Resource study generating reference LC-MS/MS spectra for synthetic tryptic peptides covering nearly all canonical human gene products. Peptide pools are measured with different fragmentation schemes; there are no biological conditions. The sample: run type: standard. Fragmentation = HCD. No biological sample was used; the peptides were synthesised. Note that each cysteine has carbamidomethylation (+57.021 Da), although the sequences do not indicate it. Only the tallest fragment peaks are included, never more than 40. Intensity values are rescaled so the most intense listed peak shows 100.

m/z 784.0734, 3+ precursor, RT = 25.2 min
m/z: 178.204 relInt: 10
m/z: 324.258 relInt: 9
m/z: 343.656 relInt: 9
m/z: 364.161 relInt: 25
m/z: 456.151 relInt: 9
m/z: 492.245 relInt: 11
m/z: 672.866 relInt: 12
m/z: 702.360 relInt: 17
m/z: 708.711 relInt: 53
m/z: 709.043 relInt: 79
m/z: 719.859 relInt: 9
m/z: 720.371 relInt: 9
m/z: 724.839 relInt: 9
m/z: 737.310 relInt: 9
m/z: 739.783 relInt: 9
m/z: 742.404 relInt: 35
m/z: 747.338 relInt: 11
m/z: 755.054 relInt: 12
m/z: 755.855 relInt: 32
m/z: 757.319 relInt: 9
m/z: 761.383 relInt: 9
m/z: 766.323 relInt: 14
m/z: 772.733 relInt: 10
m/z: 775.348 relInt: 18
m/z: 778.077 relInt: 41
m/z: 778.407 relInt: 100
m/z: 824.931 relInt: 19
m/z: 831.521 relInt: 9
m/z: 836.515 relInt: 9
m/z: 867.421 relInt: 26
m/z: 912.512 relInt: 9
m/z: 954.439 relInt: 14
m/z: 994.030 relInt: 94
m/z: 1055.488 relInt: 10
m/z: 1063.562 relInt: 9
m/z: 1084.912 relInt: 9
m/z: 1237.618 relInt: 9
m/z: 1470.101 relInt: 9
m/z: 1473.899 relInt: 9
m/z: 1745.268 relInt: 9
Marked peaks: 364.161 [b3]; 702.360 [b6]; 708.711 [y21+++]; 709.043 [y21+++ iso1]; 719.859 [y15++]; 742.404 [b14++]; 778.077 [precursor-H2O+++]; 778.407 [precursor-NH3+++]; 824.931 [y17++]; 867.421 [y9]; 954.439 [y10]; 994.030 [y20++]; 1055.488 [y11]
Peptide: PEHPLQPLPKSATSPAGSSSAYK
Match confidence: 90%
Lower-ranked matches: none found
Mods: none
Molecular formula: C104H164N28O34
Calculated mass: 2349.1965 Da